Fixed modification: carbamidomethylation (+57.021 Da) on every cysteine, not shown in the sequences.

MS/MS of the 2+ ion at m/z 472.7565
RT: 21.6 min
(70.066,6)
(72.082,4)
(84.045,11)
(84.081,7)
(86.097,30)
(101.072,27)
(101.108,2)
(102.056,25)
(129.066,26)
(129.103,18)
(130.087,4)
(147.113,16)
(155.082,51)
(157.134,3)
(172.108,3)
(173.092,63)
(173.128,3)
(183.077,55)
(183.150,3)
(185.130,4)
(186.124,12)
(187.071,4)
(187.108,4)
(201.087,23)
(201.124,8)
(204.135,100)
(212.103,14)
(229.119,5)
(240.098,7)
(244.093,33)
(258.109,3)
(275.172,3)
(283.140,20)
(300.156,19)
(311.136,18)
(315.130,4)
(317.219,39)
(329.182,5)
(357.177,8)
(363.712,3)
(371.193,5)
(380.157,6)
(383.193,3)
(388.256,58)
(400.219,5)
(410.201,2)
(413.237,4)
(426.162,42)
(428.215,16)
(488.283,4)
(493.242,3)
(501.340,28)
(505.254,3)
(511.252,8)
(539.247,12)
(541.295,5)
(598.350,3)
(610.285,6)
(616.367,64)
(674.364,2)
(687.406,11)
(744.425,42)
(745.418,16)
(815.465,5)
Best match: EAGADIAIGK
How sure: 99%
Mods: none | Formula: C40H69N11O15 | Monoisotopic mass: 943.4975 Da | Share of listed intensity explained: 84% | Bonds covered: 9 of 9 | Protein match: UDP-N-acetylglucosamine 1-carboxyvinyltransferase (murA, Q7N068) | Position in protein: 268-277 | Measured neutral mass: 943.498 Da | Order not fixed by the main ion series: none
Explained peaks: y2 (204.135), y6 (616.367), a2 (173.092), y4 (388.256), b2-H2O (183.077), b5-H2O (426.162), y8 (744.425), y3 (317.219), int GAD (244.093), L/I immonium (86.097), y5 (501.340), int AG-CO (101.072), int AG (129.066), a1 (102.056), b2 (201.087), int ADI (300.156), y1-H2O (129.103), b4-H2O (311.136), y1 (147.113), y8 iso1 (745.418), y2-H2O (186.124), b6-H2O (539.247), y7 (687.406), E-H2O immonium (84.045), int DI-CO (201.124), int GADI (357.177), K-NH3 immonium (84.081), b3-H2O (240.098), b7-H2O (610.285), int DI (229.119), int ADIA (371.193), y9 (815.465), int AGAD (315.130), int IA (185.130), int DIAI (413.237), y1-NH3 (130.087), y2-NH3 (187.108), int AD (187.071), int IA-CO (157.134), b3 (258.109), y8-H2O++ (363.712), y6-H2O (598.350), K immonium (101.108)

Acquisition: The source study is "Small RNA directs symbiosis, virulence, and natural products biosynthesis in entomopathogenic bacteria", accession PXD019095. Taxonomy: Photorhabdus laumondii. Enzyme used for proteolysis: trypsin. The data come from Q Exactive.